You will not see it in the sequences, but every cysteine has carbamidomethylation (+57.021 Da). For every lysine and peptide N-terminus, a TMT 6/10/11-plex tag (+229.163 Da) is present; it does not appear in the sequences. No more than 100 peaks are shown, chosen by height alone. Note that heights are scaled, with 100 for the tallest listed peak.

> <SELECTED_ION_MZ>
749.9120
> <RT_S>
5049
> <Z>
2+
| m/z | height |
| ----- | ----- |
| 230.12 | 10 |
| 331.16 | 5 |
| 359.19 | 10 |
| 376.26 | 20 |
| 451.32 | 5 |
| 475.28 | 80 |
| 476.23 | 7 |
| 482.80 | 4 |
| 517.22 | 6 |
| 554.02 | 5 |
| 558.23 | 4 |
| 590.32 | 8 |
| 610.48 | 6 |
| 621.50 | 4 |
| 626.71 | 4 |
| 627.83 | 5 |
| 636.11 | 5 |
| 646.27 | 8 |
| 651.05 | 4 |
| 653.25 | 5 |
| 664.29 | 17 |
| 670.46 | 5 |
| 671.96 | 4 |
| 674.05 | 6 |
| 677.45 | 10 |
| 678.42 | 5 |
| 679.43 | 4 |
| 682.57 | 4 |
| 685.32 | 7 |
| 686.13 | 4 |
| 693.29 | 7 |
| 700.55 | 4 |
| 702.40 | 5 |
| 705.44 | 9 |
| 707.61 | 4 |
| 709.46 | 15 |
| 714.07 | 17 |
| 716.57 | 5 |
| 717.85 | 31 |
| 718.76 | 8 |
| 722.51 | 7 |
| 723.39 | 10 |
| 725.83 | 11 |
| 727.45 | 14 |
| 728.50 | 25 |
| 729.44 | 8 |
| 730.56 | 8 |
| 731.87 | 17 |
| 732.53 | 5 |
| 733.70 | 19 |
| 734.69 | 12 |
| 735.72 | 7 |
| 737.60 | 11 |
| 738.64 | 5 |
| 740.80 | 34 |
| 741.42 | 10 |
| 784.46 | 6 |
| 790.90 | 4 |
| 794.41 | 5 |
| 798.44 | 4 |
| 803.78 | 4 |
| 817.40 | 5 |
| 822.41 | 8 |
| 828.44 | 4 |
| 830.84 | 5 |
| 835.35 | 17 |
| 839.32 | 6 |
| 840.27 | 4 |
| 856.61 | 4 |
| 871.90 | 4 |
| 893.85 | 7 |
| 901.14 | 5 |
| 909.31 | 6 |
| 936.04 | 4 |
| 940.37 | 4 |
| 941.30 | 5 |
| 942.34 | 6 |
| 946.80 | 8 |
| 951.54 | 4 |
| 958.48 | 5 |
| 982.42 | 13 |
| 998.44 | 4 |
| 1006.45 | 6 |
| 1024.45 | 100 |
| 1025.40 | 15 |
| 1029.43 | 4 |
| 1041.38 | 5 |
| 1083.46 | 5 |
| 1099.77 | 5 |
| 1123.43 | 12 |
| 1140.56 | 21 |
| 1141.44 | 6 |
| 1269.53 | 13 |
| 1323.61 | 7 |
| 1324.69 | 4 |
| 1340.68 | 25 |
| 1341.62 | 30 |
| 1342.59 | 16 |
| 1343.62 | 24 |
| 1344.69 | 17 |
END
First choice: EGTFSASDVK
Conf.: 99%
Theoretical neutral mass: 1497.8081 Da | Cleavages seen: 8 of 9 | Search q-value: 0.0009 | From protein: Mucin-1 (Muc1, Q02496)
Peak annotations: 376.26 y1, 475.28 y2, 590.32 y3, 677.45 y4, 835.35 y6, 982.42 y7, 1083.46 y8, 1140.56 y9, 359.19 b1, 517.22 b3, 664.29 b4, 822.41 b6, 909.31 b7, 1024.45 b8, 1123.43 b9, 817.40 y6-H2O, 646.27 b4-H2O, 1006.45 b8-H2O, 331.16 a1, 794.41 a6, 740.80 prec-H2O^2, 476.23 y2 iso1, 678.42 y4 iso1, 1025.40 b8 iso1, 1141.44 y9 iso1

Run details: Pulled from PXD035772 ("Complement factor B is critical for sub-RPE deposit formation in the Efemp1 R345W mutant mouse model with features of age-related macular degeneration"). The sample was prepared from Mus musculus. Digestion enzyme: trypsin. Fragmentation: CID; instrument: Orbitrap Fusion Lumos. Fragment tolerance: 0.5 m/z.